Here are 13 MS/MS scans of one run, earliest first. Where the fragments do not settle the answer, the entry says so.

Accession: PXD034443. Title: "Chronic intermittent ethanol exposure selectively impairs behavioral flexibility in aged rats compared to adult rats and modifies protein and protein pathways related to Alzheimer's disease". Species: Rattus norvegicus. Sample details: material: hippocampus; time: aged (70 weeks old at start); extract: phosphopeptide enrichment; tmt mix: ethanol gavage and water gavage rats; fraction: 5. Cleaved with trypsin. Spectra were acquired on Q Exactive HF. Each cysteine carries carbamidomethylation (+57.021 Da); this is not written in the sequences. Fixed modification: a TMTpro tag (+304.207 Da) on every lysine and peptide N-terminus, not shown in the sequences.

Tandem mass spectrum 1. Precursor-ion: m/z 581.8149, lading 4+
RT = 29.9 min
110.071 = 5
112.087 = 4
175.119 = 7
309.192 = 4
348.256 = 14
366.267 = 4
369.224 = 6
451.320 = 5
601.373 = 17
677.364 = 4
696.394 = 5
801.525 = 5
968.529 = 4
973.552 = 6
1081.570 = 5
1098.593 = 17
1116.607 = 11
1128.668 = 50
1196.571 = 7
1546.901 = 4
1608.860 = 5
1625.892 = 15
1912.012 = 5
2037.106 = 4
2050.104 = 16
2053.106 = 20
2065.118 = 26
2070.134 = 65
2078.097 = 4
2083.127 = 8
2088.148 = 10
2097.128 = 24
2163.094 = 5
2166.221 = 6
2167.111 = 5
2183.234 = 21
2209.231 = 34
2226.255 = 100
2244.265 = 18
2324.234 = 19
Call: RGT(+79.97)PERDPTEKPPR
Assignment confidence: 90%
Not ruled out: n/a
Matched peaks: {"y7": 1128.668, "parent": 2324.234, "b7-H3PO4": 1098.593, "b3-H3PO4": 601.373, "y11": 1625.892, "b7": 1196.571, "y1": 175.119, "y3": 369.224, "y11-NH3": 1608.860, "y4": 801.525, "imm R-NH3": 112.087}

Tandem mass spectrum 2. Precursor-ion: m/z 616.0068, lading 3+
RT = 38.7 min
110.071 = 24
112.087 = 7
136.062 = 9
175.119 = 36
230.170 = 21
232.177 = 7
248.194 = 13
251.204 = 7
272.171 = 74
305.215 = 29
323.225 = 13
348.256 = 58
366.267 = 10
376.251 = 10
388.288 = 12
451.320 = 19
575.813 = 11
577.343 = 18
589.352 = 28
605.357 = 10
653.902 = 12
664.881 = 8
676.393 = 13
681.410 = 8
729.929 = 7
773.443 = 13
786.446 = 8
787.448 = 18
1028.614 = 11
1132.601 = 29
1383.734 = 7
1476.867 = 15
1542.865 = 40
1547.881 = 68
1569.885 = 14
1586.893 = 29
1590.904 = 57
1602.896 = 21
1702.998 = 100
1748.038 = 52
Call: AQTAPTKTS(+79.97)PR
Assignment confidence: 95%
Not ruled out: n/a
Source protein: E3 ubiquitin-protein ligase TRIP12 (Trip12, F1LP64)
Matched peaks: {"y2": 272.171, "a1": 348.256, "y1": 175.119, "tag ion": 305.215, "b9-H3PO4": 1476.867, "b5": 773.443, "b4": 676.393, "b7 2+": 653.902, "b3": 605.357, "b1": 376.251, "imm R-NH3": 112.087}

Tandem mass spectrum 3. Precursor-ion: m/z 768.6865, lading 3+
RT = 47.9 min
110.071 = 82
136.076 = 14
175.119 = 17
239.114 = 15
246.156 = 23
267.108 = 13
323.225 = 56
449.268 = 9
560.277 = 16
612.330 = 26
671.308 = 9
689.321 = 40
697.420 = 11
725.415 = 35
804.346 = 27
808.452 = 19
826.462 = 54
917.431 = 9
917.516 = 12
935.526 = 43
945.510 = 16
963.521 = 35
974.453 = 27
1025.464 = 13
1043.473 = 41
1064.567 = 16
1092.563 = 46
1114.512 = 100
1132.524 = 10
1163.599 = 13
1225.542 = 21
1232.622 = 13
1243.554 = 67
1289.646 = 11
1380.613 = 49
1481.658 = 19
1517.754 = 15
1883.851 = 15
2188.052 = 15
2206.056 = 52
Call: GSYLTHEAS(+79.97)GLDEQGEAR
Assignment confidence: 99%
Not ruled out: n/a
Source protein: Cell adhesion molecule 4 (Cadm4, Q1WIM1)
Matched peaks: {"y11-H3PO4": 1114.512, "imm H": 110.071, "y12-H3PO4": 1243.554, "b5": 826.462, "y13-H3PO4": 1380.613, "b7": 1092.563, "a6": 935.526, "y10-H3PO4": 1043.473, "y6": 689.321, "b4": 725.415, "b6": 963.521, "y7": 804.346, "y9": 974.453, "b3": 612.330, "y2": 246.156, "y14-H3PO4": 1481.658, "b5-H2O": 808.452, "y1": 175.119, "b6-H2O": 945.510, "a7": 1064.567, "y5": 560.277, "b12-H3PO4": 1517.754, "int(TH)": 239.114, "imm Y": 136.076, "int(HE)": 267.108, "b8": 1163.599, "b9-H3PO4": 1232.622, "a4": 697.420, "b10-H3PO4": 1289.646, "b2": 449.268, "y6-H2O": 671.308, "y8": 917.431}

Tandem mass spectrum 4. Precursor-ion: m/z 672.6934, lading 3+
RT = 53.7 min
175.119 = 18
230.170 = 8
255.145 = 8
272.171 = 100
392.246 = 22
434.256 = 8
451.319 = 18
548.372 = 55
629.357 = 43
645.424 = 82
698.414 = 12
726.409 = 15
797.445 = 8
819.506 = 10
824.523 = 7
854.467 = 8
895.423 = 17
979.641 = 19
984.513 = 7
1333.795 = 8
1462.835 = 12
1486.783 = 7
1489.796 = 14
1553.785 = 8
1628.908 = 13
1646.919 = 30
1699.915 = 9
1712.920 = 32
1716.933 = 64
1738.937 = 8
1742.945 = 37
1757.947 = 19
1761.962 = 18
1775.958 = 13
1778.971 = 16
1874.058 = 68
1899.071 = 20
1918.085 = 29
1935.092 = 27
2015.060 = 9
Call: ELKPEQETT(+79.97)PR
Assignment confidence: 90%
Not ruled out: ELKPEQET(+79.97)TPR (confidence 10%)
Source protein: Band 4.1-like protein 1 (Epb41l1, Q9WTP0)
Matched peaks, taking the likeliest candidate: {"y2": 272.171, "b9-H3PO4": 1646.919, "b3": 979.641, "y1": 175.119, "b7": 1462.835, "y2-NH3": 255.145, "b6": 1333.795, "b1": 434.256}

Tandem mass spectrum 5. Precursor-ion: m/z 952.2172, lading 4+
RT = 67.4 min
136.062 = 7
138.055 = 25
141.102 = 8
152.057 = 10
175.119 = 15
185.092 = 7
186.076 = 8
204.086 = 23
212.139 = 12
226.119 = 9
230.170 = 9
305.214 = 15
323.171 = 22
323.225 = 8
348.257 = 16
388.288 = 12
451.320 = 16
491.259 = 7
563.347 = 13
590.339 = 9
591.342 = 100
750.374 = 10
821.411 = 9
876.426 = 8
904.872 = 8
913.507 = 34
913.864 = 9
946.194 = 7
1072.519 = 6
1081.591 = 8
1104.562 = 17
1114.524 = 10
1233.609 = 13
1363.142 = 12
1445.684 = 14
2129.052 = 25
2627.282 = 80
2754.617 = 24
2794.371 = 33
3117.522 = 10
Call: TGQPPQPAPSGQQPPRPPAS(+79.97)PDEPSVAASSVGSSR
Assignment confidence: 85%
Not ruled out: anything else (confidence 15%)
Source protein: Microtubule crosslinking factor 2 (Mtcl2, A0A8I5ZZ05)
Matched peaks: {"b3": 591.342, "y27-H3PO4": 2627.282, "b6": 913.507, "int(QPP)": 323.171, "y12": 1104.562, "y1": 175.119, "tag ion": 305.214, "y15": 1445.684, "y13": 1233.609, "a3": 563.347, "y27 2+": 1363.142, "y8": 750.374, "y22 2+": 1114.524, "y32-H3PO4": 3117.522, "y9": 821.411, "int(QP)": 226.119, "b8": 1081.591, "int(PPQPA)": 491.259, "int(PS)": 185.092, "y32 3+": 1072.519}

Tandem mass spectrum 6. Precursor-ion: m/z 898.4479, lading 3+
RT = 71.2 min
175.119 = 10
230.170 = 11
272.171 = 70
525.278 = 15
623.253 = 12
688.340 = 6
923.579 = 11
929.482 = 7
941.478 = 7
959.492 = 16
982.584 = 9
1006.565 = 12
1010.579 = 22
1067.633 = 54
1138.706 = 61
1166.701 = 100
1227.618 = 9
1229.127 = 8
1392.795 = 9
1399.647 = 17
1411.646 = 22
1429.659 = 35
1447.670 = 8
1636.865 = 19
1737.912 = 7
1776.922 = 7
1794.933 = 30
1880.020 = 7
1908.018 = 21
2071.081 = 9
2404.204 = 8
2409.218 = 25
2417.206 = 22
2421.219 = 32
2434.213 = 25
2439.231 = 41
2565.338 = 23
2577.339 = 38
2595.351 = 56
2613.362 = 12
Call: KGESGVPEEDTGLYPSS(+79.97)PR
Assignment confidence: 90%
Not ruled out: KGESGVPEEDTGLYPS(+79.97)SPR (confidence 5%)
Source protein: LysM and putative peptidoglycan-binding domain-containing protein 1 (Lysmd1, Q5HZA4)
Matched peaks, taking the likeliest candidate: {"b6": 1166.701, "y2": 272.171, "a6": 1138.706, "b5": 1067.633, "y13-H3PO4": 1429.659, "b18-H3PO4": 2421.219, "b12": 1794.933, "b13": 1908.018, "b10": 1636.865, "y9-H3PO4": 959.492, "y5-H3PO4": 525.278, "y5": 623.253, "b3": 923.579, "y1": 175.119, "b14": 2071.081, "b8": 1392.795, "b11": 1737.912, "b12-H2O": 1776.922, "a13": 1880.020, "y6-H3PO4": 688.340}

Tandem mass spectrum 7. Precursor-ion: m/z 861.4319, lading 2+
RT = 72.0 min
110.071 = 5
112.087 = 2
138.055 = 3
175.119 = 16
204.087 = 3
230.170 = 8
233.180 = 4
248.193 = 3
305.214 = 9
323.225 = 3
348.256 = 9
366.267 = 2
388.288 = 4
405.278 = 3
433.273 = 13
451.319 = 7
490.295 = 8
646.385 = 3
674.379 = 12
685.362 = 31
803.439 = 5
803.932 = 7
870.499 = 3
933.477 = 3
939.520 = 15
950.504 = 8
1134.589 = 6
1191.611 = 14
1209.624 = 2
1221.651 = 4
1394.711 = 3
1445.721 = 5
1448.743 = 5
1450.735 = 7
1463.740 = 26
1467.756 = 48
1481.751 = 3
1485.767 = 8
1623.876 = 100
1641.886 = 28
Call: QGPSPVS(+79.97)PNALDR
Assignment confidence: 99%
Not ruled out: n/a
Source protein: Disabled homolog 2-interacting protein (Dab2ip, Q6P730)
Matched peaks: {"y6": 685.362, "y1": 175.119, "b7-H3PO4": 939.520, "y12-H3PO4": 1191.611, "b1": 433.273, "b4": 674.379, "tag ion": 305.214, "y9-H3PO4": 950.504, "b2": 490.295, "y11-H3PO4": 1134.589, "b10-H3PO4": 1221.651, "b6": 870.499, "a1": 405.278, "a4": 646.385, "imm R-NH3": 112.087}

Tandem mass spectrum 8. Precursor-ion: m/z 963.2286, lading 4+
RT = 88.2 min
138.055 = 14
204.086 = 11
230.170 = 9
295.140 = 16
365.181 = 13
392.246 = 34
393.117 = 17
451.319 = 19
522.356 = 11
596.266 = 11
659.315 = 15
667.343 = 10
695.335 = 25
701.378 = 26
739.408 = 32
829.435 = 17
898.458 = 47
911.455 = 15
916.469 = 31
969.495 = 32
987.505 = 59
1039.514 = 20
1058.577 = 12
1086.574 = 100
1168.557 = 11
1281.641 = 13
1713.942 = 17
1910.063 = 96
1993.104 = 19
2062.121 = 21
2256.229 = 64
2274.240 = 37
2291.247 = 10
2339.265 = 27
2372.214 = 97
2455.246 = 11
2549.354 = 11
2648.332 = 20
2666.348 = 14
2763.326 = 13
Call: SPPDQSAVPNT(+79.97)PPST(+79.97)PVKLEGAGDGCAK
Assignment confidence: 60%
Not ruled out: SPPDQSAVPNT(+79.97)PPS(+79.97)TPVKLEGAGDGCAK (confidence 25%); SPPDQSAVPNTPPS(+79.97)T(+79.97)PVKLEGAGDGCAK (confidence 15%)
Source protein: Adducin 1 (Add1, A0ABK0LRD9)
Matched peaks, taking the likeliest candidate: {"b8": 1086.574, "y17": 2372.214, "y13": 1910.063, "b7": 987.505, "b6-H2O": 898.458, "y17-H3PO4": 2274.240, "b1": 392.246, "y4": 739.408, "b7-H2O": 969.495, "b6": 916.469, "b4": 701.378, "y8": 1039.514, "y1": 451.319, "y14-H3PO4": 1993.104, "int(PNT(+79.97))": 393.117, "y11": 1713.942, "b5": 829.435, "y6": 911.455, "y20-H3PO4": 2666.348, "y10": 1281.641, "a8": 1058.577, "y2": 522.356, "y9": 1168.557, "y18-H3PO4": 2455.246, "int(PPDQSA)": 596.266}

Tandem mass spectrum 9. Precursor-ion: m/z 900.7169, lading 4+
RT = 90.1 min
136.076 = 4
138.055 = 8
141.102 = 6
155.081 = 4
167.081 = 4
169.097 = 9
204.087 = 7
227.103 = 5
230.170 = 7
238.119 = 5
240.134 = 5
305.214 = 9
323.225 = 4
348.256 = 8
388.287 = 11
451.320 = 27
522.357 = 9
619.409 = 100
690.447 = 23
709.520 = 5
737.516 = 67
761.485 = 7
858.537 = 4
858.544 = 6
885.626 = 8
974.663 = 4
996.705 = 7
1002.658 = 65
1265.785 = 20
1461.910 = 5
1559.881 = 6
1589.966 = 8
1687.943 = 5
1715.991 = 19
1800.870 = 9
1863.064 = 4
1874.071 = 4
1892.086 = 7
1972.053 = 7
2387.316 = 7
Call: KPPAPPS(+79.97)PVQSQSPSTNWS(+79.97)PAAPAK
Assignment confidence: 40%
Not ruled out: KPPAPPS(+79.97)PVQSQS(+79.97)PSTNWSPAAPAK (confidence 25%); KPPAPPS(+79.97)PVQSQSPS(+79.97)TNWSPAAPAK (confidence 10%); KPPAPPS(+79.97)PVQS(+79.97)QSPSTNWSPAAPAK (confidence 10%)
Source protein: Serine and arginine repetitive matrix 1 (Srrm1, F7FND9)
Matched peaks, taking the likeliest candidate: {"y3": 619.409, "b1": 737.516, "b4": 1002.658, "y1": 451.320, "y4": 690.447, "b7-H3PO4": 1265.785, "y2": 522.357, "tag ion": 305.214, "int(PA)": 169.097, "b10-H3PO4": 1589.966, "y5": 761.485, "b13-H3PO4": 1892.086, "b13-H2O": 1972.053, "int(PA-CO)": 141.102, "b9": 1559.881, "b10": 1687.943, "a1": 709.520, "b9-H3PO4": 1461.910, "int(PAA)": 240.134, "a4": 974.663, "y6": 858.537}

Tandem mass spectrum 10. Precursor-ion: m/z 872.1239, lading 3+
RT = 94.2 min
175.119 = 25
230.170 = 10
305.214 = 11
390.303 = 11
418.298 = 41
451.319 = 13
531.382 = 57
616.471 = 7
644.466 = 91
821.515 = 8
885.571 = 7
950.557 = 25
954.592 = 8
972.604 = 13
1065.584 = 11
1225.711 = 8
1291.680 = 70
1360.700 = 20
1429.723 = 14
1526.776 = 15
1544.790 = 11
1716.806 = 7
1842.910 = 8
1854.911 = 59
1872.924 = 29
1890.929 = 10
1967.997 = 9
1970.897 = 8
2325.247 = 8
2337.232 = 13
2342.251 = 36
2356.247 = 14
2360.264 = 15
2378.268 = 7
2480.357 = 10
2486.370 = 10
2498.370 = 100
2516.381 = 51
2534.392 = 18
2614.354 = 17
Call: LLLPGSSPSS(+79.97)PEDEVKDR
Assignment confidence: 95%
Not ruled out: n/a
Source protein: FRY microtubule binding protein (Fry, A0A096MKB4)
Matched peaks: {"b3": 644.466, "y8": 1291.680, "b2": 531.382, "b1": 418.298, "b17-H3PO4": 2342.251, "y15-H3PO4": 1872.924, "y1": 175.119, "y5": 950.557, "y9-H3PO4": 1360.700, "parent": 2614.354, "b7": 972.604, "y6": 1065.584, "tag ion": 305.214, "a1": 390.303, "y11-H3PO4": 1544.790, "y15": 1970.897, "b7-H2O": 954.592, "b10-H3PO4": 1225.711, "y4": 821.515, "a3": 616.471, "b6": 885.571}

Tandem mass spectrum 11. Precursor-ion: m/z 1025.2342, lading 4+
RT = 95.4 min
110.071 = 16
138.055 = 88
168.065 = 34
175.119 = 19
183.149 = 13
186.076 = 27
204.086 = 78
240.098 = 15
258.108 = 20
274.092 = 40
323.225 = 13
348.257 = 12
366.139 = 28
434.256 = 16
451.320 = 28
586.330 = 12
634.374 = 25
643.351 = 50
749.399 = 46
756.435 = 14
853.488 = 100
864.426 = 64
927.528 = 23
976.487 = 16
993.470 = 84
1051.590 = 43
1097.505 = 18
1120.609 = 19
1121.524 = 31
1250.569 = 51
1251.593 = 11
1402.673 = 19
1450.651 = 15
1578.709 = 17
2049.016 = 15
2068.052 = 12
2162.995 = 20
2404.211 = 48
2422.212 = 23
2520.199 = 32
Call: ESLDDEQEAEQPWAGPSHAGGLSPSS(+79.97)PTPLGGSAPVR
Assignment confidence: 95%
Not ruled out: n/a
Source protein: Scribble planar cell polarity protein (Scrib, A0ABK0LKA1)
Matched peaks: {"y9": 853.488, "b6": 993.470, "b5": 864.426, "b8": 1250.569, "y7": 643.351, "b4": 749.399, "y11": 1051.590, "y26": 2520.199, "b7": 1121.524, "b3": 634.374, "y26-H3PO4": 2422.212, "int(EQ)": 258.108, "y12-H3PO4": 1120.609, "y1": 175.119, "y14": 1402.673, "b11": 1578.709, "b1": 434.256, "imm H": 110.071, "b10": 1450.651, "int(EQ-H2O)": 240.098, "y8": 756.435, "y6": 586.330, "y23-H3PO4": 2068.052, "y26-H2O 2+": 1251.593}

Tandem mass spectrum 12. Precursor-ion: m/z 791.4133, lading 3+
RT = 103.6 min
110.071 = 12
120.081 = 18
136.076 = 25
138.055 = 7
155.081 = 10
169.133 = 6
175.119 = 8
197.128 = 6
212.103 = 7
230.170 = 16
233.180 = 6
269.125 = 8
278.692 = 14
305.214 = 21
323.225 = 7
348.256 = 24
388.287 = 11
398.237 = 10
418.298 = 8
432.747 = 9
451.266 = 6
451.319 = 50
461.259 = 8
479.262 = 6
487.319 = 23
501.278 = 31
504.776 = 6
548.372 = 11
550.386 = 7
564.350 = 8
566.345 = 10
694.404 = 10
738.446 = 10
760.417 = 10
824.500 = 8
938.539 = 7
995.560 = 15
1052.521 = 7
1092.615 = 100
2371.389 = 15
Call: LS(+79.97)PPGGSGSGVPGGGPLLPTAGR
Assignment confidence: 90%
Not ruled out: n/a
Source protein: Neuroligin-2 (Nlgn2, Q62888)
Matched peaks: {"y12": 1092.615, "y5": 501.278, "b2-H3PO4": 487.319, "tag ion": 305.214, "y11": 995.560, "b5-H3PO4": 738.446, "y9-NH3 2+": 432.747, "y8": 824.500, "y10-NH3 2+": 461.259, "int(PGGG)": 269.125, "y1": 175.119, "b1": 418.298, "int(PGG)": 212.103, "y10": 938.539, "int(PGGGPL)": 479.262}

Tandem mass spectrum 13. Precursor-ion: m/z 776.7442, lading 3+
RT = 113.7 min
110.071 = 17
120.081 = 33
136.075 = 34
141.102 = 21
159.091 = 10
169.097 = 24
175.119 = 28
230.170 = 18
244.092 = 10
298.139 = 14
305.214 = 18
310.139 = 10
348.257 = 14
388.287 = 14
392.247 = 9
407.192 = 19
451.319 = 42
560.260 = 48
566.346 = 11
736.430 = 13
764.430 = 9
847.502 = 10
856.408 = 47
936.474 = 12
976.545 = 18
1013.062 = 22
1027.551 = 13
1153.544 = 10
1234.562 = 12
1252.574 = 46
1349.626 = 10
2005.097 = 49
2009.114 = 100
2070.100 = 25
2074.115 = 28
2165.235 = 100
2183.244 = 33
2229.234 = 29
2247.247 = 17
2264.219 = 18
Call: SKS(+79.97)M(+15.99)VDELFAEIVR
Assignment confidence: 90%
Not ruled out: n/a
Source protein: Ras-related protein Rap-2 (Rap2c, A6JMT3)
Matched peaks: {"imm F": 120.081, "y1": 175.119, "y8": 976.545, "tag ion": 305.214, "y7": 847.502, "b1": 392.247}